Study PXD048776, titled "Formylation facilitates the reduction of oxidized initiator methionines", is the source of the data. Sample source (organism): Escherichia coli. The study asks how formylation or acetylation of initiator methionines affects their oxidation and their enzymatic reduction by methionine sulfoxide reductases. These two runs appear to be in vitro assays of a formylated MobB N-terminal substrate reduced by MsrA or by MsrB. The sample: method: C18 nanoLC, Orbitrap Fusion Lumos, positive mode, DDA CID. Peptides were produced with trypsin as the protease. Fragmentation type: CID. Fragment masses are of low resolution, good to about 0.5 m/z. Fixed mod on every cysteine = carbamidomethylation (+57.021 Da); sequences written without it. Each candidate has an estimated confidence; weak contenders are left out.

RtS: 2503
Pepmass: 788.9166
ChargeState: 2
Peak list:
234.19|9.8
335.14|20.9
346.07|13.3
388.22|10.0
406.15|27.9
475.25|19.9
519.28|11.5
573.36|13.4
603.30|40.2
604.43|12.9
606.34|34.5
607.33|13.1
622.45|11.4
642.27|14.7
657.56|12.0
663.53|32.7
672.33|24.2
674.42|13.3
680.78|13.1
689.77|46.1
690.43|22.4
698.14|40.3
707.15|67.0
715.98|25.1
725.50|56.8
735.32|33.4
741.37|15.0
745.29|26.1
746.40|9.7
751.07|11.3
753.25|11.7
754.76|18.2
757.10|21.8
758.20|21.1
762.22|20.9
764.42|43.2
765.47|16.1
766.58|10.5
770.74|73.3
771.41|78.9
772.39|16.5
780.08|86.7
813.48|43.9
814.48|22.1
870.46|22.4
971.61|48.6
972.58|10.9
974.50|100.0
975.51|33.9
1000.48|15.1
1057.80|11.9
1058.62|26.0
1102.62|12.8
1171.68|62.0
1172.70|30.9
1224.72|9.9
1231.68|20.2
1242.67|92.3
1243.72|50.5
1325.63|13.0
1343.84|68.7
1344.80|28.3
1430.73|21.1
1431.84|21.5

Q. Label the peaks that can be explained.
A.
- 234.19: y(2) +SQ
- 335.14: y(3) +T
- 406.15: y(4) +A
- 519.28: y(5) +L
- 606.34: y(6) +S
- 764.42: y(8) +GT
- 974.50: y(10) +PL
- 1102.62: y(11) +K
- 1231.68: y(12) +E
- 689.77: y(13)++ +M(ox)
- 346.07: b(3) +VVM(ox)
- 475.25: b(4) +E
- 603.30: b(5) +K
- 813.48: b(7) +PL
- 870.46: b(8) +G
- 971.61: b(9) +T
- 1058.62: b(10) +S
- 1171.68: b(11) +L
- 1242.67: b(12) +A
- 1343.84: b(13) +T
- 1430.73: b(14) +S
- 715.98: b(14)++
- 388.22: y(4)-H2O
- 1224.72: b(12)-H2O
- 672.33: a(6) or b(13)++
- 780.08: p-H2O++
- 604.43: b(5) isotope
- 607.33: y(6) isotope
- 765.47: y(8) isotope
- 814.48: b(7) isotope
- 972.58: b(9) isotope
- 975.51: y(10) isotope
- 1172.70: b(11) isotope
- 1243.72: b(12) isotope
- 1344.80: b(13) isotope
- 1431.84: b(14) isotope

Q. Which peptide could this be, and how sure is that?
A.
1. VVM(ox)EKPLGTSLATSQ (99%)

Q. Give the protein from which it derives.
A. Glucose-6-phosphate 1-dehydrogenase (zwf, Q8XCJ6), residues 143 to 157.

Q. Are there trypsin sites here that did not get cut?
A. None.